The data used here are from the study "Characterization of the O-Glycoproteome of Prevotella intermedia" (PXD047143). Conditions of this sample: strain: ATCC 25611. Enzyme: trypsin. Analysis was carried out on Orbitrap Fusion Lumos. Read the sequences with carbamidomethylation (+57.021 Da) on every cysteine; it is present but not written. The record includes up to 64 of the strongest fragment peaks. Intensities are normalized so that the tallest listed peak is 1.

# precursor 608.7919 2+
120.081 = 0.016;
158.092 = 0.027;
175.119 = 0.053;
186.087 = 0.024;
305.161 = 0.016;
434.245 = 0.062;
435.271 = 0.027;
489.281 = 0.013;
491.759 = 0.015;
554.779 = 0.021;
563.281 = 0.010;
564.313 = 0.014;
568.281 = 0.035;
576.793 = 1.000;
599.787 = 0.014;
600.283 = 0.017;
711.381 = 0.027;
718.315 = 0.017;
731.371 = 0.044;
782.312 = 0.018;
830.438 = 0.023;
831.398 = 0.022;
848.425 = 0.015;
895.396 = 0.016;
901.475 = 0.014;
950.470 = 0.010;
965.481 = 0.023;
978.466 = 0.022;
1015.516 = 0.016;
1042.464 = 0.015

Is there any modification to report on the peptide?
Modified: yes (oxidation on M2).

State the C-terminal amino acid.
Arginine, i.e. R.

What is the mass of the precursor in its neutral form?
First m/z − 1.00728, then × 2: 1215.569 Da.

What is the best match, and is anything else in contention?
SM(+15.99)DRFELFR
Chance of being right: 0.99

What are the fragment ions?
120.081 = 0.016 [imm(F)];
158.092 = 0.027 [y1-NH3];
175.119 = 0.053 [y1];
186.087 = 0.024 [n/a];
305.161 = 0.016 [y2-NH3];
434.245 = 0.062 [y6²⁺];
435.271 = 0.027 [y3];
489.281 = 0.013 [n/a];
491.759 = 0.015 [y7²⁺];
554.779 = 0.021 [n/a];
563.281 = 0.010 [n/a];
564.313 = 0.014 [y4];
568.281 = 0.035 [n/a];
576.793 = 1.000 [precursor-CH4SO²⁺];
599.787 = 0.014 [precursor-H2O²⁺];
600.283 = 0.017 [precursor-NH3²⁺];
711.381 = 0.027 [y5];
718.315 = 0.017 [b6-CH4SO];
731.371 = 0.044 [n/a];
782.312 = 0.018 [b6];
830.438 = 0.023 [n/a];
831.398 = 0.022 [b7-CH4SO];
848.425 = 0.015 [n/a];
895.396 = 0.016 [b7];
901.475 = 0.014 [n/a];
950.470 = 0.010 [n/a];
965.481 = 0.023 [y7-NH3];
978.466 = 0.022 [b8-CH4SO];
1015.516 = 0.016 [n/a];
1042.464 = 0.015 [b8]

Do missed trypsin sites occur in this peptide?
1, C-terminal to R4.

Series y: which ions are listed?
y1, y3, y4, y5, y6 and y7.

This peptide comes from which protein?
TonB-dependent receptor (CTM46_04845, A0A2D3LKE4), residues 328 to 336 (shared; other genes: 13).